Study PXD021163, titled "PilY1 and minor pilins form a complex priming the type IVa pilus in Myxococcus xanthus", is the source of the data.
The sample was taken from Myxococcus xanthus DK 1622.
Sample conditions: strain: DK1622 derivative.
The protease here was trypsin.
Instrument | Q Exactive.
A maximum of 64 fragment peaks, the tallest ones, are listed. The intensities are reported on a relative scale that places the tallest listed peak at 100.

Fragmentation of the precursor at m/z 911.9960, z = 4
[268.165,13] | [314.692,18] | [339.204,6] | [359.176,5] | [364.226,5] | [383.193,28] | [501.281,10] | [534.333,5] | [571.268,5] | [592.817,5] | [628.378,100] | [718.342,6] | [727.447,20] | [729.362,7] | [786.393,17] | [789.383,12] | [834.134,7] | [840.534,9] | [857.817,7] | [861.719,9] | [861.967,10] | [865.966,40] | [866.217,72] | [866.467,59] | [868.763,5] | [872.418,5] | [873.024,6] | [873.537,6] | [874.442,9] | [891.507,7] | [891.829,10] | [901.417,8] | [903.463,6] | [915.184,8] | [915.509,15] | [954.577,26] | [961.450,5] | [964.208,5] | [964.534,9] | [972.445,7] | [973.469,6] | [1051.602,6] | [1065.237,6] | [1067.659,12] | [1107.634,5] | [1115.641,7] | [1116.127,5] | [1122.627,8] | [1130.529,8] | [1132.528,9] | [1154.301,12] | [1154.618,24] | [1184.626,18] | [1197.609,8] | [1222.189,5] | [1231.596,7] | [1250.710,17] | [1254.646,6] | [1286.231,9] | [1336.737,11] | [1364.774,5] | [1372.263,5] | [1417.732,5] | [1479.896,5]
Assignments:
628.378  y5
314.692  y5^2
727.447  y6 +V
364.226  y6^2
840.534  y7 +L
954.577  y8 +N
1067.659  y9 +I
534.333  y9^2
1479.896  y13
873.024  y15^2 +HK
1051.602  y18^2 +EEV
1115.641  y19^2 +Q
1222.189  y22^2 +GGV
1250.710  y23^2 +G
834.134  y23^3
1286.231  y24^2 +A
857.817  y24^3
1336.737  y25^2 +T
891.507  y25^3
1372.263  y26^2 +A
915.184  y26^3
964.208  y27^3 +F
1065.237  y30^3 +DST
1154.301  y33^3 +PGI
865.966  y33^4
339.204  b4
268.165  internal LPG
383.193  internal PGID
866.217  y33^4+i
866.467  y33^4+2i
964.534  y27^3+i
Suggested sequence: ALPGIDSTFATAGGGVQEEVHKGELLINLVPLKDR
Confidence in the match: near certain, 99%
Modified residues: none | Calculated monoisotopic mass: 3643.9574 Da | Error: -0.7 ppm | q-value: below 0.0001 | Protein: RND transporter, hydrophobe/amphiphile efflux-1 (HAE1) family (MXAN_2967, Q1D847)